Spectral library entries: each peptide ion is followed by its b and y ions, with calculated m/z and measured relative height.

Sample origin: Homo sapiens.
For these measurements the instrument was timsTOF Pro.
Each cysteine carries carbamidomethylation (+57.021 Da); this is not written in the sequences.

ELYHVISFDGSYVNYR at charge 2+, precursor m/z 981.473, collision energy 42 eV
243.134	7 b2
338.182	17 y2
452.225	51 y3
543.256	80 b4
551.294	20 y4
642.325	100 b5
714.357	28 y5
755.409	54 b6
801.389	5 y6
842.441	27 b7
858.410	22 y7
973.437	26 y8
989.509	6 b8
1104.536	6 b9
1120.506	16 y9
1207.538	54 y10
1320.622	23 y11
1419.690	6 y12

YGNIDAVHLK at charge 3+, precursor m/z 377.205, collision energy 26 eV
260.197	61 y2
335.135	85 b3
397.256	100 y3
496.324	65 y4
567.361	57 y5
682.388	83 y6
795.472	28 y7

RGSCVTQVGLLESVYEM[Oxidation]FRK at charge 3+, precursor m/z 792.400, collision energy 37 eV
214.130	11 b2
280.634	22 b5^2
303.214	36 y2
331.158	26 b6^2
395.187	44 b7^2
444.721	30 b8^2
445.215	31 y6^2
450.282	26 y3
461.193	14 b4
473.232	80 b9^2
494.750	35 y7^2
529.774	13 b10^2
538.266	47 y8^2
560.261	48 b5
586.316	63 b11^2
597.318	26 y4
602.787	62 y9^2
650.838	21 b12^2
659.329	51 y10^2
661.309	35 b6
694.354	42 b13^2
715.871	20 y11^2
726.360	63 y5
744.382	20 y12^2
789.367	55 b7
793.916	49 y13^2
825.419	13 b15^2
888.436	27 b8
889.424	100 y6
908.469	36 y15^2
945.457	63 b9
988.492	24 y7
1058.541	25 b10
1075.524	19 y8
1115.043	22 b19^2
1171.625	13 b11
1204.567	27 y9
1317.651	21 y10
1487.756	30 y12

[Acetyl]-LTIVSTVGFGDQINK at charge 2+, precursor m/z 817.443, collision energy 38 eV
257.150	18 b2
261.156	56 y2
370.234	65 b3
374.240	37 y3
469.302	60 b4
502.298	25 y4
556.334	42 b5
617.325	49 y5
657.382	17 b6
674.347	49 y6
756.450	40 b7
821.415	51 y7
878.437	100 y8
977.505	25 y9
1078.553	19 y10
1165.585	64 y11
1264.653	51 y12

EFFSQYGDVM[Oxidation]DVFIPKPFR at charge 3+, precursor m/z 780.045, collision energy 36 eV
277.118	12 b2
322.698	20 y5^2
419.240	33 y3
424.187	18 b3
452.774	17 y7^2
511.219	12 b4
547.335	7 y4
559.821	20 y9^2
633.339	6 y10^2
639.277	17 b5
644.388	100 y5
682.873	19 y11^2
740.387	13 y12^2
757.472	20 y6
768.898	16 y13^2
802.341	9 b6
850.429	31 y14^2
904.540	19 y7
914.459	21 y15^2
957.975	2 y16^2
974.389	5 b8
1003.609	9 y8
1031.509	15 y17^2
1118.636	21 y9
1265.671	11 y10
1364.740	7 y11
1434.588	10 b12

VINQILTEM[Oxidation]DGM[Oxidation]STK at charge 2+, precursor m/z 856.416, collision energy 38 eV
213.160	14 b2
248.160	17 y2
327.203	19 b3
335.193	12 y3
455.261	100 b4
482.228	18 y4
539.249	23 y5
568.345	35 b5
654.276	21 y6
681.429	27 b6
782.477	3 b7
801.312	14 y7
911.520	8 b8
930.354	29 y8
1031.402	10 y9
1058.555	7 b9
1144.486	19 y10
1257.570	10 y11
1377.639	7 b12
1385.629	3 y12

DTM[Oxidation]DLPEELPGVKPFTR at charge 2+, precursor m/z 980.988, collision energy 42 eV
479.144	87 b4
520.288	83 y4
592.228	79 b5
648.383	61 y5
804.473	100 y7
901.525	64 y8
947.366	58 b8
1014.609	64 y9
1060.450	46 b9
1143.652	50 y10
1369.747	14 y12
1441.688	50 b13
1597.858	53 y14

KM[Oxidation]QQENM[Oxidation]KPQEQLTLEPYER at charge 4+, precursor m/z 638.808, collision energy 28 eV
276.138	20 b2
282.642	49 y4^2
304.162	14 y2
454.230	4 y7^2
461.691	23 b7^2
467.225	23 y3
532.255	10 b4
564.278	100 y4
574.265	24 b9^2
638.295	35 b10^2
661.297	9 b5
693.320	24 y5
702.816	39 b11^2
766.845	26 b12^2
775.340	10 b6
806.404	72 y6
815.925	24 y13^2
823.387	9 b13^2
873.911	20 b14^2
889.443	22 y14^2
907.452	16 y7
922.376	3 b7
930.453	25 b15^2
994.974	17 b16^2
1020.536	4 y8

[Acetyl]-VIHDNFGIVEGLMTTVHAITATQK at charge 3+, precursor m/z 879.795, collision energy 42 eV
275.171	52 y2
376.219	30 y3
435.246	56 y8^2
447.256	47 y4
484.780	94 y9^2
535.304	62 y10^2
548.304	28 y5
585.828	57 y11^2
661.388	70 y6
732.425	37 y7
734.369	16 b13^2
784.893	50 b14^2
869.484	35 y8
884.951	9 b16^2
935.509	28 y18^2
953.480	33 b17^2
968.552	26 y9
988.999	100 b18^2
1037.542	27 b9
1045.541	30 b19^2
1069.600	15 y10
1096.064	29 b20^2
1123.578	44 y21^2
1131.583	78 b21^2
1170.648	9 y11
1182.107	21 b22^2
1192.107	65 y22^2
1246.136	54 b23^2

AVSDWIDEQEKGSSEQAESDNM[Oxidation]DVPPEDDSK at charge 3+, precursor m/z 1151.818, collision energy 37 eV
349.172	31 y3
464.199	32 y4
559.251	16 b5
672.335	29 b6
690.294	20 y6
732.793	39 y13^2
787.347	100 y7
787.362	45 b7
886.415	19 y8
916.405	35 b8
961.384	32 y17^2
995.437	30 b18^2
1001.442	15 y9
1096.467	33 b20^2
1140.974	32 y21^2
1148.478	5 y10
1153.488	45 b21^2
1205.495	36 y22^2
1269.525	28 y23^2
1284.519	27 b23^2
1334.046	72 y24^2
1334.054	32 b24^2
1391.559	33 y25^2
1445.654	26 b13
1448.101	15 y26^2
1495.628	22 b27^2
1642.171	5 y29^2

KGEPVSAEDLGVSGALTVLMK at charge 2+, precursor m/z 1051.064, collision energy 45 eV
278.153	59 y2
315.166	66 b3
391.237	100 y3
490.306	92 y4
511.287	62 b5
591.353	77 y5
598.320	74 b6
669.357	78 b7
704.438	66 y6
775.475	89 y7
798.399	84 b8
832.496	49 y8
913.426	36 b9
919.528	27 y9
1026.510	59 b10
1075.618	99 y11
1083.532	73 b11
1182.600	31 b12
1188.702	85 y12
1397.691	32 b15
1510.775	35 b16
1590.841	68 y16
1611.822	15 b17